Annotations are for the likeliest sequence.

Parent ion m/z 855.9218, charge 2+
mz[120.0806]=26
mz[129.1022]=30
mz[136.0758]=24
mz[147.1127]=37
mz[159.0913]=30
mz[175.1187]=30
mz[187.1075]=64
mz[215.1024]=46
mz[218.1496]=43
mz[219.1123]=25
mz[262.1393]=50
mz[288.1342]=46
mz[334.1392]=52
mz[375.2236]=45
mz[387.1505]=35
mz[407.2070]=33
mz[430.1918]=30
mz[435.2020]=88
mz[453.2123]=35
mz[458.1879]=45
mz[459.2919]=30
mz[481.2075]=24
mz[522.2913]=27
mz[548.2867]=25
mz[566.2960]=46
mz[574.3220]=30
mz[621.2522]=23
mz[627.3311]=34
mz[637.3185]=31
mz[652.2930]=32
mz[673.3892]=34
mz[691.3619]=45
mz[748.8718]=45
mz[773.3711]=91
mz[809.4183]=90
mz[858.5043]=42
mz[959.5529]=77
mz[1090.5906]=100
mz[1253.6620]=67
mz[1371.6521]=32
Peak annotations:
y1 +K 147.1127
y2 +A 218.1496
y4 +LQ 459.2919
y5 +D 574.3220
y6 +V 673.3892
y7 +K[+57.0215] 858.5043
y8 +T 959.5529
y9 +M 1090.5906
y10 +Y 1253.6620
y10 2+ 627.3311
y12 2+ +GA 691.3619
y13 2+ +D 748.8718
b2 +DV 215.1024
b4 +DG 387.1505
b5 +A 458.1879
b6 +Y 621.2522
y1-H2O 129.1022
a2 187.1075
a5 430.1918
Y immonium 136.0758
ID: DVDGAYMTK[+57.0215]VDLQAK (confidence 90%)
PTMs: carbamidomethylation on K9
Mass error: -0.2 ppm
Explained intensity: 51%
Protein match: Keratin, type II cytoskeletal 1 (KRT1, P04264)
Taxon: Homo sapiens
Neutral mass: 1709.829 Da

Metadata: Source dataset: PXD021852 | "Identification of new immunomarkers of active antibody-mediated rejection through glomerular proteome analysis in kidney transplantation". Taxonomy: Homo sapiens. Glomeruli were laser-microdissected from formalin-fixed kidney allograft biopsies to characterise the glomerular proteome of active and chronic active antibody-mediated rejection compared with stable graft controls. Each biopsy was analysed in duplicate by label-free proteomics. Sample conditions: material: laser-microdissected glomeruli from FFPE kidney allograft biopsy. Protease used: trypsin. These spectra were measured on Orbitrap Fusion Lumos.